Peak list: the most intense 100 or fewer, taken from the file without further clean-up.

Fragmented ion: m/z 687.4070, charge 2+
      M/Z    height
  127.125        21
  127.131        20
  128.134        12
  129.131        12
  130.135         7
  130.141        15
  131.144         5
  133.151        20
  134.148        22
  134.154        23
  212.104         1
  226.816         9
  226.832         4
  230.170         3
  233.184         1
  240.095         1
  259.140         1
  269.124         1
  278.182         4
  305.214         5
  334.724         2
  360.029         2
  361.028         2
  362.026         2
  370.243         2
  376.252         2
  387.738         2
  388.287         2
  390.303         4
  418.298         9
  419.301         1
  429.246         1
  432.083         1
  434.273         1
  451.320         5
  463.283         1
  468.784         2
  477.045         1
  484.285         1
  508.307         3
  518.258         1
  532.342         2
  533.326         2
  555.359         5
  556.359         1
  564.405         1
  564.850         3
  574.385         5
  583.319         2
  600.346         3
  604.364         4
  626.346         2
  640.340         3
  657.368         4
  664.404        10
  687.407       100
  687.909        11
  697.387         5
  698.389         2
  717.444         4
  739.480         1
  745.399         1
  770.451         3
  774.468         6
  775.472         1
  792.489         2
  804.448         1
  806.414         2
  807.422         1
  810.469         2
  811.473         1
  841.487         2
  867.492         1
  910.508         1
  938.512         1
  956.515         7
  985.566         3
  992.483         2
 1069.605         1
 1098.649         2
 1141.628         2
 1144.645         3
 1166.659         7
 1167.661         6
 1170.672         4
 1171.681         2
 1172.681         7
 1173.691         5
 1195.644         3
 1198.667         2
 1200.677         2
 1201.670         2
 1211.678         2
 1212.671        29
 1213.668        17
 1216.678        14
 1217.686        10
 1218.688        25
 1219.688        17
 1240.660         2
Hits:
- [TMTpro]-LS[Formyl]ALGPGGLTR: 0.45
- [TMTpro]-IS[Formyl]ALGPGGLTR: 0.45
Neutral mass: 1372.799 Da
Fragment matches for the leading candidate: reporter ion 127.125; reporter ion 127.131; reporter ion 128.134; reporter ion 129.131; reporter ion 130.135; reporter ion 130.141; reporter ion 131.144; reporter ion 133.151; reporter ion 134.148; reporter ion 134.154; int. GPG 212.104; y2-NH3 259.140; int. GPGG 269.124; intact tag 305.214; a1 390.303; b1 418.298; b1 M+1 419.301; y4-NH3 429.246; b2 533.326; y6-NH3 583.319; y6 600.346; b3 604.364; y7-NH3 640.340; y7 657.368; parent 2+ 687.407; parent 2+ M+1 687.909; b4 717.444; y8 770.451; b5 774.468; b5 M+1 775.472; y9 841.487; y10-H2O 938.512; y10 956.515; b8 985.566; b9 1098.649

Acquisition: Proteolysis: trypsin. What were the spectra measured on? Orbitrap Fusion Lumos.